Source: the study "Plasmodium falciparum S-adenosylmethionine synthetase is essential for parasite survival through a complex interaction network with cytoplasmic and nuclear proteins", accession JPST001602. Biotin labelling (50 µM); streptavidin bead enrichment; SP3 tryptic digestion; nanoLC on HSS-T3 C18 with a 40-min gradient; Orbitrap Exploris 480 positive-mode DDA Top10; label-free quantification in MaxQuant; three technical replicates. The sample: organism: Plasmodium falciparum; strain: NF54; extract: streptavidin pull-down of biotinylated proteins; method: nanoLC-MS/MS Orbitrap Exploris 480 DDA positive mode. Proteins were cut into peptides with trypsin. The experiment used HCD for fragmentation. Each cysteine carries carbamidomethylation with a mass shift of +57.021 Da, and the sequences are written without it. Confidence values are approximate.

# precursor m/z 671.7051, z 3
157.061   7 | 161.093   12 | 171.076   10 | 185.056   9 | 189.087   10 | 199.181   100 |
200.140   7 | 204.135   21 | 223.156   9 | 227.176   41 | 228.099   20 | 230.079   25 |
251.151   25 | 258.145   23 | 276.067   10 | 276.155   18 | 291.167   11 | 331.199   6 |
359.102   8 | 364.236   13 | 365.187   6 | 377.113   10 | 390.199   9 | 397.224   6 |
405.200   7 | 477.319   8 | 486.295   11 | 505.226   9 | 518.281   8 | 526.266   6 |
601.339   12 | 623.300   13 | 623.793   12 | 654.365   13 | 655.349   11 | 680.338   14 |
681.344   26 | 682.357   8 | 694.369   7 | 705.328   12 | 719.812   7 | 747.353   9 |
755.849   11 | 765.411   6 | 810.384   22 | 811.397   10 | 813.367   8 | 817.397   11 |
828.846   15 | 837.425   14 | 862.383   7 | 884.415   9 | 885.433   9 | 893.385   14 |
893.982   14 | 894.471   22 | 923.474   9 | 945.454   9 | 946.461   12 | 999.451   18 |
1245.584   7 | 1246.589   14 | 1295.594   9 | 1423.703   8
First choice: IILHLKEDQLEYLEEK (99%)
Mods: none | Error: +5.2 ppm | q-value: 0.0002 | Neutral mass: 2012.093 Da
Matched peaks: 276.16 = y2+ +EK; 405.20 = y3+ +E; 518.28 = y4+ +L; 681.34 = y5+ +Y; 810.38 = y6+ +E; 923.47 = y7+ +L; 526.27 = y8++ +Q; 1295.59 = y10+ +ED; 1423.70 = y11+ +K; 837.43 = y13++ +HL; 893.98 = y14++ +L; 227.18 = b2+ +II; 477.32 = b4+ +LH; 258.15 = y2-H2O+; 199.18 = a2+; 364.24 = internal ILH
Apparently also in the isolation window: IICDTYGGWGAHGGGAFSGK, charge 3, m/z 670.98; its peaks: 204.14 = y2+; 291.17 = y3+; 680.34 = y8+; 817.40 = y9+; 945.45 = y11+; 1245.58 = y14+